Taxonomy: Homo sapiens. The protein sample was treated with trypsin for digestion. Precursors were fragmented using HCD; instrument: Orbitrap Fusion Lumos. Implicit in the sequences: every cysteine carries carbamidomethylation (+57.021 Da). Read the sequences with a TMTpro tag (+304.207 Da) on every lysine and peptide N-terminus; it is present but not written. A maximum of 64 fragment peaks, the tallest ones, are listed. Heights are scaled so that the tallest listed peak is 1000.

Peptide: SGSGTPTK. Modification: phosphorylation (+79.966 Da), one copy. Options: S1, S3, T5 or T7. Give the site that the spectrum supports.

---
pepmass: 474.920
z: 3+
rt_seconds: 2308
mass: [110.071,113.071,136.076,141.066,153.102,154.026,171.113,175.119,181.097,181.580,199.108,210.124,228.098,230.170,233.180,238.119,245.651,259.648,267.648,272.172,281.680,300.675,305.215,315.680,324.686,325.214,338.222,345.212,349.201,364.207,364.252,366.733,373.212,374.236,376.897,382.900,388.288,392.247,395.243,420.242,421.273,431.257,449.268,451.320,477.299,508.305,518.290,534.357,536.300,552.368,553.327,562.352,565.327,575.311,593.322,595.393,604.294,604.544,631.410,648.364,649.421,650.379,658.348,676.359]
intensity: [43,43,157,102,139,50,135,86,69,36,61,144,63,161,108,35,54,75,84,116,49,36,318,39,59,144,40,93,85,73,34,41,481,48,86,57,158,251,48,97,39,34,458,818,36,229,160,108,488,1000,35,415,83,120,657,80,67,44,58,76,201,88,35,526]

The site is T5, that is, SGSGT(ph)PTK. The assignment to T5 agrees with b3 at 536.300 and b4 at 593.322, while the assignment to S3 does not. A fit to y3++ at 325.214, y2 at 552.368 and y3 at 649.421 is obtained with T5 and not with T7. Supporting ion data: b2 at 449.268, b3 at 536.300 and b4 at 593.322. Fit: T5, not S1.

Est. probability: 0.99
What each peak is:
- 171.11: int. PT-CO
- 181.10: int. PT-H2O
- 199.11: int. PT
- 305.22: intact tag
- 325.21: y3++
- 364.25: a1
- 366.73: y4-H3PO4++
- 392.25: b1
- 395.24: y5-H3PO4++
- 421.27: a2
- 431.26: b2-H2O
- 449.27: b2
- 451.32: y1
- 508.31: a3
- 518.29: b3-H2O
- 534.36: y2-H2O
- 536.30: b3
- 552.37: y2
- 565.33: a4
- 575.31: b4-H2O
- 593.32: b4
- 631.41: y3-H2O
- 649.42: y3
- 676.36: b5-H3PO4